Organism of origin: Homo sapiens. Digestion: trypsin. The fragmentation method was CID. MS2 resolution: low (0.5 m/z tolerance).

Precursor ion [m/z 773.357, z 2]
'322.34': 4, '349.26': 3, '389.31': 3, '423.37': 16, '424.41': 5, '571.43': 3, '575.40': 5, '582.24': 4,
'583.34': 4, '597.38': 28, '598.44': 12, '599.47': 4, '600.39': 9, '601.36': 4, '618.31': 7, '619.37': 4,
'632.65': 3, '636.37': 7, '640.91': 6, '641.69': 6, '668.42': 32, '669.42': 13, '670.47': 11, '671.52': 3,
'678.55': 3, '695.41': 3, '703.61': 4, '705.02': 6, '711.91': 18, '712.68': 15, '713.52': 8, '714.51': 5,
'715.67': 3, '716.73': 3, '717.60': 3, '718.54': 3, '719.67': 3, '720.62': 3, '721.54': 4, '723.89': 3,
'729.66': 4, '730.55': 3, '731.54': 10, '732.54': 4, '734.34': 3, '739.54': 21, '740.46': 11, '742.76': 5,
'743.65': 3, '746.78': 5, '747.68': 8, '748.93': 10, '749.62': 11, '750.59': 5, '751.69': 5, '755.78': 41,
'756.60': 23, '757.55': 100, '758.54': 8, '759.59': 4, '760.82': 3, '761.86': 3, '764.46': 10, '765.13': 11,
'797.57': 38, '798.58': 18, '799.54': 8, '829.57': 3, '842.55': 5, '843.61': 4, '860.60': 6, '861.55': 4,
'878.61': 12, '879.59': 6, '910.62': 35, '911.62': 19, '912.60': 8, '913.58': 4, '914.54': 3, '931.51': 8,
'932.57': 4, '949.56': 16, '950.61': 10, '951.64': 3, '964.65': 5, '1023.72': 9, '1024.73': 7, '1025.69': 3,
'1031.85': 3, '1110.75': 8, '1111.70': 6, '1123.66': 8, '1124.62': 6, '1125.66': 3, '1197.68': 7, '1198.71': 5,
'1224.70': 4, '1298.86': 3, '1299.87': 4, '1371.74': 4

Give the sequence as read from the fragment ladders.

Converting the precursor at m/z 773.357 (2+) to neutral mass gives 1544.699 Da.

y ladder (C-terminus first), start = water + proton (19.018):
y2 322.34: +303.32 = a mass that would fit F + R, or M(+15.99) + R
y3 423.37: +101.03 = T
y? 597.38: +174.01 = a mass that would fit S + S
y? 668.42: +71.04 = A
y? 797.57: +129.15 = E
y? 910.62: +113.05 = L/I
y? 1023.72: +113.10 = L/I
y? 1110.75: +87.03 = S
y? 1197.68: +86.93 = S
y? 1298.86: +101.18 = T
Spacing between the final y ion and MH+: 246.85 = a mass that would fit C(+57.02) + S

b-ion series, N-terminus onward, starting at 1.007 (a proton):
b? 349.26: +348.25 = residues not identified by this step
b? 636.37: +287.11 = a mass that would fit M + R, or T + W
b? 749.62: +113.25 = L/I
b? 878.61: +128.99 = E
b? 949.56: +70.95 = A
b? 1123.66: +174.10 = a mass that would fit S + S
b? 1224.70: +101.04 = T
b? 1371.74: +147.04 = F
(MH+ - H2O) less the final b ion: 155.96 = R

What the steps support is [246.85 Da]TSSLLEA[174.10 Da]TFR; they leave the rest open. L = Leu or Ile.

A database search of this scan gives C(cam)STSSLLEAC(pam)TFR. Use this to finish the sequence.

246.85 = C(cam)S (calculated 247.063)
174.10 = C(pam) (calculated 174.046)
The peptide's calculated mass is 1544.696 Da.

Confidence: 90%
What each peak is: {"797.57": "y6", "910.62": "y7", "668.42": "y5", "597.38": "y4", "911.62": "y7 isotope", "798.58": "y6 isotope", "949.56": "b9", "423.37": "y3", "669.42": "y5 isotope", "878.61": "b8", "598.44": "y4 isotope", "749.62": "b7", "764.46": "precursor-H2O++", "731.54": "b7-H2O", "950.61": "b9 isotope", "1023.72": "y8", "931.51": "b9-H2O", "1123.66": "b10", "1110.75": "y9", "636.37": "b6", "618.31": "b6-H2O", "1197.68": "y10", "1024.73": "y8 isotope", "1111.70": "y9 isotope", "879.59": "b8 isotope", "860.60": "b8-H2O", "1124.62": "b10 isotope", "424.41": "y3 isotope", "1198.71": "y10 isotope", "750.59": "b7 isotope", "322.34": "y2", "732.54": "b7-H2O isotope", "1224.70": "b11", "1371.74": "b12", "619.37": "b6-H2O isotope", "861.55": "b8-H2O isotope", "932.57": "b9-H2O isotope", "349.26": "b3", "1298.86": "y11"}